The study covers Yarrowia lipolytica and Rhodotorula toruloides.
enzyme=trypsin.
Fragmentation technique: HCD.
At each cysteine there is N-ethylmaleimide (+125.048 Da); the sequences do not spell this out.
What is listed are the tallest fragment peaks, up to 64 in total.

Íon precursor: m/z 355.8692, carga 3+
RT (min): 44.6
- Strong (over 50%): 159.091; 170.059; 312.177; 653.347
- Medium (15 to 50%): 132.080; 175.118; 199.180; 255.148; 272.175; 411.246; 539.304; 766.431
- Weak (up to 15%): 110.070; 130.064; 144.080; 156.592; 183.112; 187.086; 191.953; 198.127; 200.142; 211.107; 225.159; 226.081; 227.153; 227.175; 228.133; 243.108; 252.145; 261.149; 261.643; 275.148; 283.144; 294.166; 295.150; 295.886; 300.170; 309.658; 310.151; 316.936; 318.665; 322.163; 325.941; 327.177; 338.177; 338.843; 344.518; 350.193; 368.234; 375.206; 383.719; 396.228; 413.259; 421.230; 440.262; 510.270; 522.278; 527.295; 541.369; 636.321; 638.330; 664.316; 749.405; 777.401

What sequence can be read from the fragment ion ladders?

In neutral form, the 3+ precursor at m/z 355.8692 has a mass of 1064.586 Da.

y series (read from the C-terminus; start 19.018, water plus a proton):
y1 175.118: +156.100 = R
y2 312.177: +137.059 = H
y3 411.246: +99.069 = V
y4 539.304: +128.058 = Q
y5 653.347: +114.043 = N
y6 766.431: +113.084 = L/I
Step from the last y ion to MH+: 299.16 = a gap consistent with L/I + W

Starting from a proton (1.007), the b series reads from the N-terminus:
b2 300.170: +299.163 = a gap consistent with L/I + W
b3 413.259: +113.089 = L/I
b4 527.295: +114.036 = N

That gives <299.163>LNQVHR; these steps do not settle the rest. Each L may be isoleucine.

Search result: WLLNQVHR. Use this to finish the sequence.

WL accounts for the 299.163 gap (calc. 299.163).
Peptide mass: 1064.588 Da (calculated).

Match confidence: 99%
Interpreted peaks: Imm-H = 110.070; y_2++ = 156.592; Imm-W = 159.091; y_1 = 175.118; LL-CO internal = 199.180; LL internal = 227.175; LN internal = 228.133; NQ internal = 243.108; y_4-NH3++ = 261.643; a_2 = 272.175; y_2-H2O = 294.166; y_2-NH3 = 295.150; b_2 = 300.170; y_2 = 312.177; y_5-NH3++ = 318.665; y_5++ = 327.177; precursor-NH3+++ = 350.193; y_6-NH3++ = 375.206; y_6++ = 383.719; y_3 = 411.246; b_3 = 413.259; y_7++ = 440.262; b_4-NH3 = 510.270; y_4-NH3 = 522.278; b_4 = 527.295; y_4 = 539.304; y_5-NH3 = 636.321; b_5-NH3 = 638.330; y_5 = 653.347; y_6-NH3 = 749.405; y_6 = 766.431